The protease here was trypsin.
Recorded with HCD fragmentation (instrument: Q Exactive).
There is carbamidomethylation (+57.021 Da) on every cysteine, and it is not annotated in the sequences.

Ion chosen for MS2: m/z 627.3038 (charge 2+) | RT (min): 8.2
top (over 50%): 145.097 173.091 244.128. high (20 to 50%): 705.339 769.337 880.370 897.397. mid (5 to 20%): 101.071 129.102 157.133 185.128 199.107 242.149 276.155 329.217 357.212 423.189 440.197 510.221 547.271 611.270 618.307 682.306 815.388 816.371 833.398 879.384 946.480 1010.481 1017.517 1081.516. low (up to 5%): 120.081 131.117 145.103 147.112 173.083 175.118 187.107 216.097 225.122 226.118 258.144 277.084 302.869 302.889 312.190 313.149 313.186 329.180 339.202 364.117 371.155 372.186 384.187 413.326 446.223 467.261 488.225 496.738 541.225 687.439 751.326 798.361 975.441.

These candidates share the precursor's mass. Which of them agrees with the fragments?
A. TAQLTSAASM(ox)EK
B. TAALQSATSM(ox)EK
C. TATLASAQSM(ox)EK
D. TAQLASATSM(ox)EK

B, namely TAALQSATSM(ox)EK.

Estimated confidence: confident, 99%
Peak assignments:
101.07 immonium Q
129.10 y1-H2O
145.10 a2
147.11 y1
157.13 internal-AL-CO
173.09 b2
185.13 internal-AL
216.10 internal-QS
226.12 b3-H2O
242.15 internal-LQ
244.13 b3
258.14 y2-H2O
276.16 y2
277.08 internal-M(ox)E
313.19 internal-ALQ
329.18 internal-LQS
329.22 a4
339.20 b4-H2O
357.21 b4
364.12 internal-SM(ox)E
423.19 y3
440.20 y8-H2O^2
446.22 y4-CH4SO
467.26 b5-H2O
496.74 y9-H2O^2
510.22 y4
547.27 y5-CH4SO
611.27 y5
618.31 y6-CH4SO
682.31 y6
705.34 y7-CH4SO
751.33 y7-H2O
769.34 y7
833.40 y8-CH4SO
879.38 y8-H2O
880.37 y8-NH3
897.40 y8
946.48 y9-CH4SO
1010.48 y9
1017.52 y10-CH4SO
1081.52 y10